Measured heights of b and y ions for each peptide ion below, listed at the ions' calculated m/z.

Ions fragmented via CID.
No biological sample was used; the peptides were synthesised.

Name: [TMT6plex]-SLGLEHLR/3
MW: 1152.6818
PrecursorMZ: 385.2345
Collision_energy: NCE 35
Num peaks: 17
175.1190 16 y1
213.1346 42 y3++
277.6559 6 y4++
288.2030 40 y2
317.2022 6 b1
334.1979 12 y5++
362.7086 7 y6++
425.2619 89 y3
430.2863 11 b2
433.7503 25 b6++
487.3078 100 b3
490.2923 4 b7++
554.3045 49 y4
600.3918 52 b4
667.3886 2 y5
724.4100 2 y6
729.4344 24 b5

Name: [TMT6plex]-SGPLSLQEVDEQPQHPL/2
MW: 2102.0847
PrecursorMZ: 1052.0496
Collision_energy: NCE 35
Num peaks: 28
317.2022 1 b1
366.2136 5 y3
374.2237 2 b2
584.3605 11 b4
591.3250 21 y5
671.3926 12 b5
719.3835 2 y6
784.4766 14 b6
848.4261 15 y7
912.5352 20 b7
937.9760 81 b15++
963.4531 10 y8
986.5023 13 b16++
1041.5778 9 b8
1062.5215 2 y9
1140.6462 32 b9
1191.5641 4 y10
1255.6731 69 b10
1319.6227 3 y11
1384.7157 35 b11
1432.7067 3 y12
1512.7743 100 b12
1519.7388 4 y13
1609.8270 1 b13
1729.8755 2 y15
1737.8856 34 b14
1786.8970 2 y16
1874.9446 4 b15

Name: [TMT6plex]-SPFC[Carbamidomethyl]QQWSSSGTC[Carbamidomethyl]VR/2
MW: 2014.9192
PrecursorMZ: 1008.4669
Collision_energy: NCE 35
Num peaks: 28
317.2022 20 b1
414.2550 2 b2
434.2180 6 y3
535.2657 6 y4
561.3234 13 b3
592.2872 16 y5
679.3192 21 y6
721.3541 18 b4
728.3088 1 y12++
766.3512 34 y7
849.4127 24 b5
850.3694 38 y14++
853.3832 73 y8
977.4712 72 b6
1039.4625 68 y9
1163.5505 35 b7
1167.5211 35 y10
1250.5825 23 b8
1295.5797 25 y11
1337.6146 10 b9
1424.6466 7 b10
1455.6104 25 y12
1481.6681 4 b11
1582.7157 6 b12
1602.6788 6 y13
1699.7316 100 y14
1742.7465 5 b13
1841.8148 13 b14

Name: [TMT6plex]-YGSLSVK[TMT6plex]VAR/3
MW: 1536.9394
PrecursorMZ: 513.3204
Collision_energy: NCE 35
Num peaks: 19
175.1190 15 y1
246.1561 2 y2
345.2245 3 y3
351.7448 2 y4++
393.2336 8 b1
401.2790 2 y5++
444.7950 5 y6++
450.2550 3 b2
501.3371 12 y7++
537.2870 7 b3
544.8531 6 y8++
573.3638 23 y9++
597.3683 62 b7++
646.9026 67 b8++
650.3711 6 b4
682.4211 100 b9++
702.4824 1 y4
737.4031 7 b5
888.5828 1 y6

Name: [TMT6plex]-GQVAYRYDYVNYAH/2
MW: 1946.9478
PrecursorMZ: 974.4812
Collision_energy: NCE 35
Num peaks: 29
390.1772 1 y3
415.2502 2 b2
504.2201 3 y4
514.3187 3 b3
585.3558 3 b4
591.8089 12 b8++
603.2885 1 y5
673.3406 3 b9++
722.8748 5 b10++
748.4191 3 b5
766.3519 14 y6
767.3597 4 y12++
779.8962 43 b11++
861.4279 54 b12++
881.3788 1 y7
896.9464 100 b13++
904.5202 3 b6
1044.4421 1 y8
1067.5835 2 b7
1182.6105 31 b8
1200.5432 2 y9
1345.6738 4 b9
1363.6066 2 y10
1434.6437 3 y11
1444.7422 7 b10
1533.7122 1 y12
1558.7852 5 b11
1721.8485 5 b12
1792.8856 17 b13

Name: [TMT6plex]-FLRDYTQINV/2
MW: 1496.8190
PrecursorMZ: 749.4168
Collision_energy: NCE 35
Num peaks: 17
345.2133 1 y3
377.2386 2 b1
490.3227 3 b2
504.7591 2 y8++
513.2845 2 b6++
577.3138 30 b7++
633.8558 27 b8++
646.4238 2 b3
690.8773 100 b9++
737.3828 2 y6
761.4507 15 b4
924.5141 2 b5
1008.5109 3 y8
1025.5618 2 b6
1121.5950 2 y9
1153.6204 8 b7
1266.7043 7 b8

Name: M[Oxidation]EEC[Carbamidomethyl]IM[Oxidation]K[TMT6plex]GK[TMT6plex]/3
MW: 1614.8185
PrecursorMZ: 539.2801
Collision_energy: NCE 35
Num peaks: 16
277.0853 16 b2
376.2757 10 y1
395.7812 45 y3++
406.1279 18 b3
433.2972 59 y2
469.2989 100 y4++
525.8409 31 y5++
566.1585 9 b4
592.2715 37 b7++
605.8563 72 y6++
620.7823 4 b8++
670.3776 79 y7++
679.2426 9 b5
734.8989 8 y8++
790.5551 1 y3
826.2780 5 b6

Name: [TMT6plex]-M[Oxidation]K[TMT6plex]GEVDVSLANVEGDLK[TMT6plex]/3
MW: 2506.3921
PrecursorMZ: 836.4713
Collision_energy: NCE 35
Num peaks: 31
376.2757 16 y1
377.2056 4 b1
460.7674 4 b4++
489.3598 34 y2
510.3016 4 b5++
567.8151 40 b6++
604.3867 8 y3
617.3493 18 b7++
660.8653 20 b8++
661.4082 54 y4
717.4073 30 b9++
752.9259 40 b10++
790.4508 70 y5
791.4850 22 b3
794.4432 2 y13++
809.9474 100 b11++
859.4816 74 b12++
889.5192 18 y6
920.5276 2 b4
924.0029 32 b13++
952.5136 8 b14++
1003.5621 30 y7
1010.0271 34 b15++
1066.1041 14 y16++
1074.5992 22 y8
1134.6229 2 b6
1187.6833 4 y9
1233.6913 4 b7
1274.7153 6 y10
1373.7838 10 y11
1433.8074 2 b9

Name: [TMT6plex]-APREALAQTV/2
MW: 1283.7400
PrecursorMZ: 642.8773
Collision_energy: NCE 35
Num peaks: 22
219.1339 6 y2
301.2073 15 b1
347.1925 2 y3
377.7241 8 b5++
398.2601 1 b2
418.2296 1 y4
434.2661 12 b6++
444.2509 1 y8++
469.7847 16 b7++
531.3137 1 y5
533.8140 99 b8++
554.3612 6 b3
584.3378 100 b9++
602.3508 3 y6
683.4038 9 b4
754.4409 5 b5
867.5250 9 b6
887.4945 2 y8
938.5621 17 b7
984.5472 39 y9
1066.6206 16 b8
1167.6683 1 b9